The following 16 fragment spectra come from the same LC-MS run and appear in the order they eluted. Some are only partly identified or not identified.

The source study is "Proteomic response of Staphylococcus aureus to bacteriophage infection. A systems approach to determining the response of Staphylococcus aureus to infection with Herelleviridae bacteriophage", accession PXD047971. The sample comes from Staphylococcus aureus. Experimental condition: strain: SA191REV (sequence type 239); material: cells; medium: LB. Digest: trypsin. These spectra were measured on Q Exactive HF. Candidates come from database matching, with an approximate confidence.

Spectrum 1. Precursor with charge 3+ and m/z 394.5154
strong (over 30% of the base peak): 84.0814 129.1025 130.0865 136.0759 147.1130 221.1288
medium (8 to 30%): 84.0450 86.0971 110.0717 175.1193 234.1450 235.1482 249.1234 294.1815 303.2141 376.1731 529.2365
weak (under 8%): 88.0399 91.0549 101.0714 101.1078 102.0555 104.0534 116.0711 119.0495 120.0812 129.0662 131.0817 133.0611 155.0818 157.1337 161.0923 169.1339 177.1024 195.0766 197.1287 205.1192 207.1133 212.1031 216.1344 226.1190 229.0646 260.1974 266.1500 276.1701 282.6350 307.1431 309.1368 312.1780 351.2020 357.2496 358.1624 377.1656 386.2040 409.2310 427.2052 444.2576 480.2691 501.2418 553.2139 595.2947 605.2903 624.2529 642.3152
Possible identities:
1) DQNTQDAPHR - 45%
2) something unlisted - 55%
Neutral mass: 1180.524 Da
Peak labels: 175.1193 (y1) | 312.1780 (y2) | 409.2310 (y3) | 205.1192 (y3^2) | 480.2691 (y4) | 595.2947 (y5) | 88.0399 (a1) | 84.0450 (imm. Q-17) | 101.0714 (imm. Q) | 110.0717 (imm. H)

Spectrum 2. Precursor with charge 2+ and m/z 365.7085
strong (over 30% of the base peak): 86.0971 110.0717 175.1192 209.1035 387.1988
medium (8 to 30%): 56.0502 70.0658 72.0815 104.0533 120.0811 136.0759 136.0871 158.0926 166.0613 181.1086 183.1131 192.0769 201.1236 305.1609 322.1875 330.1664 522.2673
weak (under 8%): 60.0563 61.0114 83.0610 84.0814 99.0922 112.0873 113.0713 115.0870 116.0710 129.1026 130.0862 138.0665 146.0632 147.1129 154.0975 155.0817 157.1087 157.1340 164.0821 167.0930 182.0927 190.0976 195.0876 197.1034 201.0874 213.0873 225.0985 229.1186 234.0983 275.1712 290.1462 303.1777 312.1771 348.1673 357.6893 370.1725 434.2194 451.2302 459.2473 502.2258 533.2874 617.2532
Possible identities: unknown
Neutral mass: 729.402 Da

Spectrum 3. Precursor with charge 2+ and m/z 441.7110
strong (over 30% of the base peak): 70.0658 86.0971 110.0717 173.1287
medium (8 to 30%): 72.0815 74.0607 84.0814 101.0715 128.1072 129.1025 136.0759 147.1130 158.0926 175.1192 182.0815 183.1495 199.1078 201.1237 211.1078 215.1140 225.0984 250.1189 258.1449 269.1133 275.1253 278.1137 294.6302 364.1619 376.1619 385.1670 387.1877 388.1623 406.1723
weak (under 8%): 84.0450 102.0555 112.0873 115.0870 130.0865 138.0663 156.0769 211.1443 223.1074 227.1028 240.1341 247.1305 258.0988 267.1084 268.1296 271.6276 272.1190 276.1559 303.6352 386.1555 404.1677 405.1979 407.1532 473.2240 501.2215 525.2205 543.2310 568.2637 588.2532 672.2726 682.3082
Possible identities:
1) TVNYEEK - 85%
2) something unlisted - 15%
Cleavages seen: 5 of 6 | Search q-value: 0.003 | From protein: Polyribonucleotide nucleotidyltransferase (pnp, Q99UJ8) | Species: Staphylococcus aureus | Neutral mass: 881.407 Da
Peak labels: 147.1130 (y1) | 276.1559 (y2) | 405.1979 (y3) | 568.2637 (y4) | 682.3082 (y5) | 201.1237 (b2) | 129.1025 (y1-18) | 130.0865 (y1-17) | 258.1449 (y2-18) | 387.1877 (y3-18) | 74.0607 (a1) | 173.1287 (a2) | 72.0815 (imm. V) | 84.0450 (imm. E-18) | 84.0814 (imm. K-17) | 102.0555 (imm. E) | 136.0759 (imm. Y)

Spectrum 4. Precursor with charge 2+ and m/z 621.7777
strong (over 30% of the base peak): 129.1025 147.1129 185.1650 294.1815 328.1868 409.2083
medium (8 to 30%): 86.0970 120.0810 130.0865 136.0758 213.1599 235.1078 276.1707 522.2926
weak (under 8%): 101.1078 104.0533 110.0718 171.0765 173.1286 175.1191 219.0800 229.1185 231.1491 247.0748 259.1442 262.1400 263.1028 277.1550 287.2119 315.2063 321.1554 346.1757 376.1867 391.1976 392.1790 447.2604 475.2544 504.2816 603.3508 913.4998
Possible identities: no reliable match
Neutral mass: 1241.541 Da

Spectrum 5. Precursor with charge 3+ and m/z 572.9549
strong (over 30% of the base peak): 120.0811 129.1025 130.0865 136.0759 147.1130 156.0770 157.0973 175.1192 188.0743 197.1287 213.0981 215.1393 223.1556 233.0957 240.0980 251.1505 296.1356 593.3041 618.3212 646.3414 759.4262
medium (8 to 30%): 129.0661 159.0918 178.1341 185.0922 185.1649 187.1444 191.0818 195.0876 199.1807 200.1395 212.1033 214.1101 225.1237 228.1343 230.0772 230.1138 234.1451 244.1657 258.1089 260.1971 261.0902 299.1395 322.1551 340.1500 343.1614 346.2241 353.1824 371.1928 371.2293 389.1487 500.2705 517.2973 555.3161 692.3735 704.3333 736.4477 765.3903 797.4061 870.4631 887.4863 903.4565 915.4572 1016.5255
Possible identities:
1) HLLNDVPSHTINYGH - 75%
2) something unlisted - 25%
Neutral mass: 1715.843 Da
Peak labels: 156.0770 (y1) | 213.0981 (y2) | 704.3333 (y6) | 251.1505 (b2) | 593.3041 (b5) | 692.3735 (b6) | 195.0876 (y2-18) | 346.2241 (b3-18) | 223.1556 (a2) | 343.1614 (internal LND) | 136.0759 (imm. Y)

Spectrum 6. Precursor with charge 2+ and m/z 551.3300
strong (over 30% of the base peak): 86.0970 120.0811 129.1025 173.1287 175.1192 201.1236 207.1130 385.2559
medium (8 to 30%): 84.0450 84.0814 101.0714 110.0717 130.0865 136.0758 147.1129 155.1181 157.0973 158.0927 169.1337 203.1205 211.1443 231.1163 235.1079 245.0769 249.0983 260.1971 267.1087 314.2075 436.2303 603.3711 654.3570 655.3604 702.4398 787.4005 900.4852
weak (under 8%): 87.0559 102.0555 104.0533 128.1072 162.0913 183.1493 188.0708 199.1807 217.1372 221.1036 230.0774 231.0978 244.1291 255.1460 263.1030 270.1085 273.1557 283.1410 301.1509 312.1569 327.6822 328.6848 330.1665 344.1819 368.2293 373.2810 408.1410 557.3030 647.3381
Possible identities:
1) VGSGVVTEIIK - 98%
Cleavages seen: 8 of 10 | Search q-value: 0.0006 | From protein: Elongation factor Tu (tuf, P64028) | Species: Staphylococcus aureus | Neutral mass: 1100.645 Da
Peak labels: 147.1129 (y1) | 260.1971 (y2) | 373.2810 (y3) | 603.3711 (y5) | 702.4398 (y6) | 157.0973 (b2) | 244.1291 (b3) | 301.1509 (b4) | 130.0865 (y1-17) | 283.1410 (b4-18) | 129.1025 (a2) | 273.1557 (a4) | 312.1569 (internal VTE-18) | 330.1665 (internal VTE) | 344.1819 (internal TEI) | 84.0450 (imm. E-18) | 84.0814 (imm. K-17) | 86.0970 (imm. L/I) | 102.0555 (imm. E)

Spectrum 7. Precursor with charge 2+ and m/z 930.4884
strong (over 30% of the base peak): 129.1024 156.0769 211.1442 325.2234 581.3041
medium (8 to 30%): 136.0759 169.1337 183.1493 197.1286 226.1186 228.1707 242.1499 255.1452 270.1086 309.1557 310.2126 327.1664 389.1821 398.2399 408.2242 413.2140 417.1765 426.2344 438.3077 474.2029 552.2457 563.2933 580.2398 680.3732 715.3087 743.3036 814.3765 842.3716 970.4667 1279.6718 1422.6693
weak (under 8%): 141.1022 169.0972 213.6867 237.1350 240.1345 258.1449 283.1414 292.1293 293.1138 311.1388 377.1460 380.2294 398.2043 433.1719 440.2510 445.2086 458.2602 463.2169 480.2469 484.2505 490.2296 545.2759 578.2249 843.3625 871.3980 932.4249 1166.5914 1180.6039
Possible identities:
1) IPVKPGDFYYVPAGTVH - 99%
Cleavages seen: 9 of 16 | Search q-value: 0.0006 | Neutral mass: 1858.962 Da
Peak labels: 156.0769 (y1) | 255.1452 (y2) | 413.2140 (y4) | 484.2505 (y5) | 581.3041 (y6) | 680.3732 (y7) | 1422.6693 (y13) | 211.1442 (b2) | 310.2126 (b3) | 438.3077 (b4) | 1180.6039 (b10) | 1279.6718 (b11) | 237.1350 (y2-18) | 563.2933 (y6-18) | 183.1493 (a2) | 141.1022 (internal PA-28) | 169.0972 (internal PA) | 169.1337 (internal PV-28) | 197.1286 (internal PV) | 226.1186 (internal PAG) | 228.1707 (internal VK) | 240.1345 (internal GTV-18) | 258.1449 (internal GTV) | 270.1086 (internal PGD) | 283.1414 (internal FY-28) | 311.1388 (internal FY) | 325.2234 (internal PVK) | 327.1664 (internal PAGT) | 398.2043 (internal KPGD) | 417.1765 (internal PGDF) | 426.2344 (internal PAGTV) | 474.2029 (internal FYY) | 580.2398 (internal PGDFY) | 743.3036 (internal PGDFYY) | 136.0759 (imm. Y)

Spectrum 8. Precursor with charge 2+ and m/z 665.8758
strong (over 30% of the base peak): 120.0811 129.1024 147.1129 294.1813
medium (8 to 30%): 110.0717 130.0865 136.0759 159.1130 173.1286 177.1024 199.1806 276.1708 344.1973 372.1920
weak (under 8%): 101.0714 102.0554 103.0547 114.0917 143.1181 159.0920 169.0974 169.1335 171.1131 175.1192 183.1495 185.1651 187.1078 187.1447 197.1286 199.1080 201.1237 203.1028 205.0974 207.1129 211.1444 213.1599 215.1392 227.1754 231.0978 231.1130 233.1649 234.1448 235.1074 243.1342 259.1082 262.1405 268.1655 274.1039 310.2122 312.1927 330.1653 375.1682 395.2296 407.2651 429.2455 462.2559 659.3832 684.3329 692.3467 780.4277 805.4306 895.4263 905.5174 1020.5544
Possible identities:
1) TPLTIITDIESK - 98%
Cleavages seen: 6 of 11 | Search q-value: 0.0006 | Neutral mass: 1329.737 Da
Peak labels: 147.1129 (y1) | 234.1448 (y2) | 692.3467 (y6) | 805.4306 (y7) | 199.1080 (b2) | 312.1927 (b3) | 129.1024 (y1-18) | 130.0865 (y1-17) | 294.1813 (b3-18) | 395.2296 (b4-18) | 171.1131 (a2) | 330.1653 (internal ITD) | 102.0554 (imm. E)

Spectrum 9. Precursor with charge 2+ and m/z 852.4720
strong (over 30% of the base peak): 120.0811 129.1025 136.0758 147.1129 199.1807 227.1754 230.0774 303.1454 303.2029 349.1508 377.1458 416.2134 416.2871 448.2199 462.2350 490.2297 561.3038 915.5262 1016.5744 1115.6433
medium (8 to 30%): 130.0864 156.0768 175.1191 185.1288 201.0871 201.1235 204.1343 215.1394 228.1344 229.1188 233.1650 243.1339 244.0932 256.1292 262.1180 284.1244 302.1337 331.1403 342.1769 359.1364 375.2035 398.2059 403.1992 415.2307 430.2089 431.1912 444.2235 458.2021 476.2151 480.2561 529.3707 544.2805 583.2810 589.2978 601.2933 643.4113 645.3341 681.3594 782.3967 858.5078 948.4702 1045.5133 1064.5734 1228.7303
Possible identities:
1) VN(deam)GGFIVTGGSANLLGVK - 95%
Cleavages seen: 10 of 17 | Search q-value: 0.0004 | From protein: Cell division protein FtsA (ftsA, P63764) | Species: Staphylococcus aureus | Neutral mass: 1702.929 Da
Peak labels: 147.1129 (y1) | 303.2029 (y3) | 416.2871 (y4) | 529.3707 (y5) | 643.4113 (y6) | 858.5078 (y9) | 915.5262 (y10) | 1016.5744 (y11) | 1115.6433 (y12) | 1228.7303 (y13) | 476.2151 (b5) | 589.2978 (b6) | 129.1025 (y1-18) | 130.0864 (y1-17) | 458.2021 (b5-18) | 448.2199 (a5) | 561.3038 (a6) | 230.0774 (internal N(deam)GG) | 262.1180 (internal GGF) | 375.2035 (internal GGFI) | 377.1458 (internal N(deam)GGF) | 120.0811 (imm. F)

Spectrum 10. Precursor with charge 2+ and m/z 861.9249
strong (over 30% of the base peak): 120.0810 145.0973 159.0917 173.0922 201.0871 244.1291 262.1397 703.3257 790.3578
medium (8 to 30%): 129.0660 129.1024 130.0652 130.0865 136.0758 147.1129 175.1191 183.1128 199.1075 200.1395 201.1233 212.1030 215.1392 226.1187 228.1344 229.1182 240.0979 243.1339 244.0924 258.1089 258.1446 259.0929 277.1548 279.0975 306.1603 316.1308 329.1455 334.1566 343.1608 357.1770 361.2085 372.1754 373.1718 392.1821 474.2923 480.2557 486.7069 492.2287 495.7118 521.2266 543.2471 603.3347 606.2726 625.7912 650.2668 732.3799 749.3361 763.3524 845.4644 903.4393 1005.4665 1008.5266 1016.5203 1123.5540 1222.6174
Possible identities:
1) TAAEQVDYLEQ(deam)LVDK - 99%
Cleavages seen: 13 of 14 | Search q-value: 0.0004 | Neutral mass: 1721.835 Da
Peak labels: 147.1129 (y1) | 262.1397 (y2) | 361.2085 (y3) | 474.2923 (y4) | 603.3347 (y5) | 732.3799 (y6) | 845.4644 (y7) | 1008.5266 (y8) | 1123.5540 (y9) | 1222.6174 (y10) | 173.0922 (b2) | 244.1291 (b3) | 373.1718 (b4) | 129.1024 (y1-18) | 130.0865 (y1-17) | 226.1187 (b3-18) | 145.0973 (a2) | 329.1455 (internal AEQ) | 343.1608 (internal QVD) | 357.1770 (internal EQV) | 372.1754 (internal LEQ(deam)) | 392.1821 (internal DYL) | 521.2266 (internal DYLE) | 136.0758 (imm. Y)

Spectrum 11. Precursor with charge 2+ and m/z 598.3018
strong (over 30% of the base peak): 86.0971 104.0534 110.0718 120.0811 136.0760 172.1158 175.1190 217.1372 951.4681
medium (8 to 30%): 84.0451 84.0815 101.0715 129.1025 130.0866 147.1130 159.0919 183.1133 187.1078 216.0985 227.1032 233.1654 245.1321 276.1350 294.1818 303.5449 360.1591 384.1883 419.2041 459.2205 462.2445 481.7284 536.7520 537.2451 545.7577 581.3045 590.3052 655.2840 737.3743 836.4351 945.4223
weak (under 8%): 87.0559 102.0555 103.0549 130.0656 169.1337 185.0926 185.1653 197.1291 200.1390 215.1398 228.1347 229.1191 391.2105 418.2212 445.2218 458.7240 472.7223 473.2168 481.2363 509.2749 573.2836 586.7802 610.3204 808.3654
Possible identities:
1) MLDVFQWTR - 99%
Cleavages seen: 6 of 8 | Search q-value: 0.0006 | Neutral mass: 1194.589 Da
Peak labels: 175.1190 (y1) | 462.2445 (y3) | 590.3052 (y4) | 737.3743 (y5) | 836.4351 (y6) | 951.4681 (y7) | 245.1321 (b2) | 360.1591 (b3) | 445.2218 (y3-17) | 573.2836 (y4-17) | 217.1372 (a2) | 229.1191 (internal LD) | 276.1350 (internal FQ) | 84.0451 (imm. Q-17) | 86.0971 (imm. L/I) | 101.0715 (imm. Q) | 104.0534 (imm. M) | 120.0811 (imm. F) | 159.0919 (imm. W)

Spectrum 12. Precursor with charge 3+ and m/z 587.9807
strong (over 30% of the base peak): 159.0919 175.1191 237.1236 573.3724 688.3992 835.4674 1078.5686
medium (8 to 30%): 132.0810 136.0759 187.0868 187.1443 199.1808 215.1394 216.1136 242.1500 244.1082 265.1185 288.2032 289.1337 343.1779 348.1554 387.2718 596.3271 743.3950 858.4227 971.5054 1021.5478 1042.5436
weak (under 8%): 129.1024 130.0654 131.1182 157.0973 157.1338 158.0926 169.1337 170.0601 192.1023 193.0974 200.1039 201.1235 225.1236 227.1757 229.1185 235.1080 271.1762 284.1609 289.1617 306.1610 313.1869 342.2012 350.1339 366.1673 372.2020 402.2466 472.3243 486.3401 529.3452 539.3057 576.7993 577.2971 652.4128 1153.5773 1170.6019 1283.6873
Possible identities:
1) TYTILQAIDFGHLNR - 99%
Cleavages seen: 13 of 14 | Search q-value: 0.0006 | From protein: Tyrosine--tRNA ligase (tyrS, Q99TD5) | Species: Staphylococcus aureus | Neutral mass: 1760.920 Da
Peak labels: 175.1191 (y1) | 289.1617 (y2) | 402.2466 (y3) | 539.3057 (y4) | 596.3271 (y5) | 743.3950 (y6) | 372.2020 (y6^2) | 858.4227 (y7) | 971.5054 (y8) | 1042.5436 (y9) | 1170.6019 (y10) | 1283.6873 (y11) | 265.1185 (b2) | 366.1673 (b3) | 158.0926 (y1-17) | 1153.5773 (y10-17) | 576.7993 (y10-18^2) | 577.2971 (y10-17^2) | 348.1554 (b3-18) | 237.1236 (a2) | 313.1869 (internal LQA) | 136.0759 (imm. Y)

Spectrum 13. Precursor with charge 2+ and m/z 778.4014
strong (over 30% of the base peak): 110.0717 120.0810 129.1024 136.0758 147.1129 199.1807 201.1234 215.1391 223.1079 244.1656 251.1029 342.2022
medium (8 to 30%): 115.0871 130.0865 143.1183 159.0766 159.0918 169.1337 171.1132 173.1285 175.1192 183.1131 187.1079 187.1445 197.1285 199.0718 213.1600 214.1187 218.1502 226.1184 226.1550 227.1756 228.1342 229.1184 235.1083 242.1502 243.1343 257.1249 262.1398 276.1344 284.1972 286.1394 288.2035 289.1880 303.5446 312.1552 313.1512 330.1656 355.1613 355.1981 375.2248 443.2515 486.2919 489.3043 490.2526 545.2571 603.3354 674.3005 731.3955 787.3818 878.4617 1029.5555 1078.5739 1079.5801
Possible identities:
1) SYVQSIFQIDLDK - 99%
Cleavages seen: 9 of 12 | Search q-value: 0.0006 | Neutral mass: 1554.788 Da
Peak labels: 147.1129 (y1) | 262.1398 (y2) | 375.2248 (y3) | 490.2526 (y4) | 603.3354 (y5) | 731.3955 (y6) | 878.4617 (y7) | 1078.5739 (y9) | 251.1029 (b2) | 129.1024 (y1-18) | 130.0865 (y1-17) | 223.1079 (a2) | 342.2022 (internal IDL) | 120.0810 (imm. F) | 136.0758 (imm. Y) | 1079.5801 (y9 iso1)

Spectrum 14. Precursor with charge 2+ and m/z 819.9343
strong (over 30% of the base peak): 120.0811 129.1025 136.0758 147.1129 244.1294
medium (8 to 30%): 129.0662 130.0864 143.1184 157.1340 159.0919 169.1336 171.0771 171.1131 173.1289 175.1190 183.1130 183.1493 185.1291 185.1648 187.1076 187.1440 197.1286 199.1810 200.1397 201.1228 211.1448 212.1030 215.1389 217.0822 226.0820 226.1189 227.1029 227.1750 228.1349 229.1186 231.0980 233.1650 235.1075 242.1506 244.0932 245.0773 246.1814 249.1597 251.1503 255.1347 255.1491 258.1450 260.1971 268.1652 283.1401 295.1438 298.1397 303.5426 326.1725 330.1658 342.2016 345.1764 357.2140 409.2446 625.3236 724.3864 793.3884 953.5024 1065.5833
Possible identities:
1) DKTDILDLVSEYVK via the M+1 peak - 99%
Cleavages seen: 8 of 13 | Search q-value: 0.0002 | Neutral mass: 1637.854 Da (M+1 peak)
Peak labels: 147.1129 (y1) | 246.1814 (y2) | 409.2446 (y3) | 625.3236 (y5) | 724.3864 (y6) | 1065.5833 (y9) | 244.1294 (b2) | 345.1764 (b3) | 129.1025 (y1-18) | 130.0864 (y1-17) | 226.1189 (b2-18) | 227.1029 (b2-17) | 330.1658 (internal TDI) | 342.2016 (internal DIL) | 136.0758 (imm. Y)

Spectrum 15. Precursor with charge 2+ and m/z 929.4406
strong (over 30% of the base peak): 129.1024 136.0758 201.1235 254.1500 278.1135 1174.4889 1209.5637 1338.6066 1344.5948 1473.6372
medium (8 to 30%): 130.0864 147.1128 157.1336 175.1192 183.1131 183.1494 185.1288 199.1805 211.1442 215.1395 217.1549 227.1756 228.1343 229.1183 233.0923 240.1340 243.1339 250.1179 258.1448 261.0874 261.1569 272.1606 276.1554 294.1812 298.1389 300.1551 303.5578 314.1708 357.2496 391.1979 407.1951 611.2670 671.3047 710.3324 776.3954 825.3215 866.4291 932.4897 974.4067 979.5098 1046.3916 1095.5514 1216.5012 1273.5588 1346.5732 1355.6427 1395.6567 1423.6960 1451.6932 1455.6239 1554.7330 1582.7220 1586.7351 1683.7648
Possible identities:
1) ASLIEAVAETSDELMEK with a sodium ion in place of a proton (+21.982 Da); the site is not settled - 90%
Neutral mass: 1856.867 Da
Peak labels: 147.1128 (y1) | 276.1554 (y2) | 407.1951 (y3) | 974.4067 (y8) | 1174.4889 (y10) | 1273.5588 (y11) | 1344.5948 (y12) | 1473.6372 (y13) | 1586.7351 (y14) | 272.1606 (b3) | 1209.5637 (b12) | 1338.6066 (b13) | 1451.6932 (b14) | 1582.7220 (b15) | 129.1024 (y1-18) | 130.0864 (y1-17) | 258.1448 (y2-18) | 1455.6239 (y13-18) | 254.1500 (b3-18) | 1423.6960 (a14) | 1554.7330 (a15) | 300.1551 (internal EAV) | 314.1708 (internal IEA)

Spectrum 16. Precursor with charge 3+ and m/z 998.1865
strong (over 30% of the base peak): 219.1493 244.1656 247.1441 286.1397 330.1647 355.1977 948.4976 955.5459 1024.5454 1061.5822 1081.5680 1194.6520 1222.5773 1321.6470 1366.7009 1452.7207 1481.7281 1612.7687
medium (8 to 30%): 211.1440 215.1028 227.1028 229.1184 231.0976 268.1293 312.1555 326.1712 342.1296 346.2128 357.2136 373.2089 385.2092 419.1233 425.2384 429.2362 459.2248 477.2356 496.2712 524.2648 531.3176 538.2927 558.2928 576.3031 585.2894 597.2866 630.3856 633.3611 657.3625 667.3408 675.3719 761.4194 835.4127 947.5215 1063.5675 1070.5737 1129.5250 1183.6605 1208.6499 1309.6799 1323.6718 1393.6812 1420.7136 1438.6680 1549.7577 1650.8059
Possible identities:
1) ALAMHPDVILFDEPTSALDPEVVGDVLK via the M+1 peak - 99%
Cleavages seen: 13 of 27 | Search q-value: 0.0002 | Neutral mass: 2991.538 Da (M+1 peak)
Peak labels: 531.3176 (y5) | 630.3856 (y6) | 955.5459 (y9) | 1070.5737 (y10) | 1183.6605 (y11) | 524.2648 (b5) | 835.4127 (b8) | 948.4976 (b9) | 1061.5822 (b10) | 1208.6499 (b11) | 1323.6718 (b12) | 1452.7207 (b13) | 1650.8059 (b15) | 761.4194 (y15-18^2) | 496.2712 (a5) | 268.1293 (internal PTS-18) | 286.1397 (internal PTS) | 312.1555 (internal PDV) | 326.1712 (internal LDP) | 342.1296 (internal DEP) | 373.2089 (internal TSAL) | 385.2092 (internal EVVG) | 425.2384 (internal PDVI) | 585.2894 (internal PTSALD) | 597.2866 (internal PEVVGD)